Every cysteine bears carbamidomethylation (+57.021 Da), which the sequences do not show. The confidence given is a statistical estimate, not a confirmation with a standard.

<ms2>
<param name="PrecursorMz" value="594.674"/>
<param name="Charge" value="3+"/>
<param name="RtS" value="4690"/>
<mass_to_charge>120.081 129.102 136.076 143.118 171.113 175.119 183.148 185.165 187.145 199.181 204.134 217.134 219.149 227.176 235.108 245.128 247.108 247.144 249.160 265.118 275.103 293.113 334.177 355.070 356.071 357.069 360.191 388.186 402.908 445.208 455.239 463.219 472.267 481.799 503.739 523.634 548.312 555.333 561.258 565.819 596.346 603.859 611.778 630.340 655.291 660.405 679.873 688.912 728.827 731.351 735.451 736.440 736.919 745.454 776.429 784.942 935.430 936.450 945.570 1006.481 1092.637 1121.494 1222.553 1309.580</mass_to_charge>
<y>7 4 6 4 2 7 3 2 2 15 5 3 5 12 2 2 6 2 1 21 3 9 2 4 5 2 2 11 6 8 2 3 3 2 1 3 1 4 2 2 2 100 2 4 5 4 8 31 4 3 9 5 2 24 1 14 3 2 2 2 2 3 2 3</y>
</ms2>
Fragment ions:
- 175.119: y1 +R
- 735.451: y7
- 481.799: y9^2+ +AR
- 555.333: y10^2+ +F
- 603.859: y11^2+ +P
- 660.405: y12^2+ +I
- 688.912: y13^2+ +G
- 745.454: y14^2+ +L
- 293.113: b2 +EY
- 463.219: b4 +LG
- 945.570: y9-NH3
- 1092.637: y10-NH3
- 275.103: b2-H2O
- 388.186: b3-H2O
- 445.208: b4-H2O
- 265.118: a2
- 143.118: internal LG-CO
- 171.113: internal LG
- 217.134: internal PF-CO
- 245.128: internal PF
- 334.177: internal YLG
- 472.267: internal PFAR
- 120.081: Imm-F
- 136.076: Imm-Y
Candidates, best first:
#1 EYLGIPFARPPVGPLR: secure
Elemental formula: C85H132N22O20; Intensity explained: 64%; Bond coverage: 8 of 15; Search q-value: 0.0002; Order not fixed by the main ion series: E1-Y2, A8-R9, P10-L15
Probable co-eluting peptide: LLVFSTDAGFHFAGDGK (3+, m/z 594.63): y2 204.134, b2 227.176, y7 731.351, y10 1006.481, y12 1222.553, y13 1309.580

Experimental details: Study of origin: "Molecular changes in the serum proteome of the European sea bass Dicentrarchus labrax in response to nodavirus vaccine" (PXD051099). The specimen is from Dicentrarchus labrax. Experimental condition: material: blood serum. The digest was prepared with trypsin. The peptides were measured on Orbitrap Exploris 480.